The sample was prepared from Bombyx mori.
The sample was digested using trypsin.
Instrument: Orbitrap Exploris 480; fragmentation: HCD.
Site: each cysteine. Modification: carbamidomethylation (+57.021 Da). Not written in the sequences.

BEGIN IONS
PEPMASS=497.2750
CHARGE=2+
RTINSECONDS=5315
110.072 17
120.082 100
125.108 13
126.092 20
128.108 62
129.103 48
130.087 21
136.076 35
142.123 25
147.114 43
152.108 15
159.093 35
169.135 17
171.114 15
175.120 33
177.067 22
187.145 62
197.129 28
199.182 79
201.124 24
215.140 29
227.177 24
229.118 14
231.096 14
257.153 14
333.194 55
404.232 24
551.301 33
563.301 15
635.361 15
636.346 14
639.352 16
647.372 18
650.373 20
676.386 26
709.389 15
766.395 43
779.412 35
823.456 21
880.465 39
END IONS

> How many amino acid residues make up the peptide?
Residue count: 8.

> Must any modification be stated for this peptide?
Modifications to report: none.

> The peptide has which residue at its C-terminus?
Lysine (K)

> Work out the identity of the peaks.
- y1+, 147.114
- y2+, 333.194
- y3+, 404.232
- y4+, 551.301
- y5+, 650.373
- y6+, 779.412
- y7+, 880.465
- b2+, 215.140
- y1-H2O+, 129.103
- y1-NH3+, 130.087
- b2-H2O+, 197.129
- a2+, 187.145
- EV-CO internal, 201.124
- EV internal, 229.118
- F immonium, 120.082
- W immonium, 159.093

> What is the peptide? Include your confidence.
LTEVFAWK, 0.99

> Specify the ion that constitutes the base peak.
For m/z 120.082, the assignment is F immonium: the immonium ion of phenylalanine.

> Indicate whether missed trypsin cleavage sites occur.
It has none.

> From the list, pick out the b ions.
b2.